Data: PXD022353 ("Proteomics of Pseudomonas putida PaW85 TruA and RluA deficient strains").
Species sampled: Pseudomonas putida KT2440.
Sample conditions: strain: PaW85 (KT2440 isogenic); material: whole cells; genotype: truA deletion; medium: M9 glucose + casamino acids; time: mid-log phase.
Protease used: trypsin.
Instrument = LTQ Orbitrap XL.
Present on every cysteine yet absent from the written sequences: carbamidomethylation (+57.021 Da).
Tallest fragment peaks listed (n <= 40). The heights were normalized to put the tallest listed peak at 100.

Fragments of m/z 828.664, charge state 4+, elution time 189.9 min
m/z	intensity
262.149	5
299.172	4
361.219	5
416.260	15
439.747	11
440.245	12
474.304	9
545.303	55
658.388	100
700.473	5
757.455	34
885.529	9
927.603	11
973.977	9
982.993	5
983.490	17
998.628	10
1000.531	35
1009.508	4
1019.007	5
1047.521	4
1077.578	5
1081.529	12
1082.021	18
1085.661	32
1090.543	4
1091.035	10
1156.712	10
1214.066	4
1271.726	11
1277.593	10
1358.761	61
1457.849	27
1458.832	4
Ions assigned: {"y3": 416.260, "y4": 545.303, "y5": 658.388, "y6": 757.455, "y7": 885.529, "y8": 1000.531, "y18^2": 1009.508, "b18^2": 983.490, "b19^2": 1019.007, "b20^2": 1047.521, "b21^2": 1091.035, "b23^2": 1214.066, "b12-NH3": 1277.593, "b21-H2O^2": 1082.021}
Peptide matches:
- EALDAQELVHSTRVDTQ[+0.9840]AAGSMDQVIEQIR	40%
- EALDAQELVHSTRVDTQAAGSMDQVIEQIR as its M+1 isotope	30%
- EALDAQ[+0.9840]ELVHSTRVDTQAAGSMDQVIEQIR	15%
Source protein: Aminoglycoside phosphotransferase domain-containing protein (PP_4684, Q88DY4) | Organism: Pseudomonas putida | Precursor neutral mass: 3310.627 Da